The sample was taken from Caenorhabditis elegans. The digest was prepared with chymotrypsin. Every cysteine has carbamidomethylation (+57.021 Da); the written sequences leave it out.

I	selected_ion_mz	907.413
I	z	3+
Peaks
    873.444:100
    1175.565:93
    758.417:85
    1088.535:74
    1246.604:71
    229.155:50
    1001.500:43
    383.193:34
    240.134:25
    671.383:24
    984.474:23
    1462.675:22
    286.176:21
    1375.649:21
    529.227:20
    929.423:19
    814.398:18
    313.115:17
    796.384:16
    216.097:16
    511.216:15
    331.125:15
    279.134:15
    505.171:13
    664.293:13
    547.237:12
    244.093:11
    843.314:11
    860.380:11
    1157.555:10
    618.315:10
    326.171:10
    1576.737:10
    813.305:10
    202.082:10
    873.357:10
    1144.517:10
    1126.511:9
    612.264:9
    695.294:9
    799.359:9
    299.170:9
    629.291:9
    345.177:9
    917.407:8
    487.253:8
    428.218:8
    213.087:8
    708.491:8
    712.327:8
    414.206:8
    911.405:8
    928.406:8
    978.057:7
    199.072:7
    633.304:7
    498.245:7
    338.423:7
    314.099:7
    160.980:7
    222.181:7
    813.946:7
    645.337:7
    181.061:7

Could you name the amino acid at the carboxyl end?
Leucine or isoleucine, symbol L/I.

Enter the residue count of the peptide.
27 residues long.

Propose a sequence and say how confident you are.
EKSDSPGLDSQNSEASSQDSGRATGPL (confidence 99%)

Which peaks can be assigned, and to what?
202.082  int. NS
216.097  int. SQ
229.155  y2
240.134  b2-H2O
244.093  int. QD
286.176  y3
299.170  y6-NH3(2+)
313.115  int. DSQ-H2O
331.125  int. DSQ
345.177  b3
383.193  int. PGLD
428.218  y9-H2O(2+)
529.227  b5-H2O
547.237  b5
664.293  b13-H2O(2+)
671.383  y7
758.417  y8
796.384  b8-H2O
814.398  b8
860.380  b17(2+)
873.444  y9
911.405  b9-H2O
929.423  b9
984.474  y10-NH3
1001.500  y10
1088.535  y11
1126.511  b11-H2O
1144.517  b11
1157.555  y12-H2O
1175.565  y12
1246.604  y13
1375.649  y14
1462.675  y15
1576.737  y16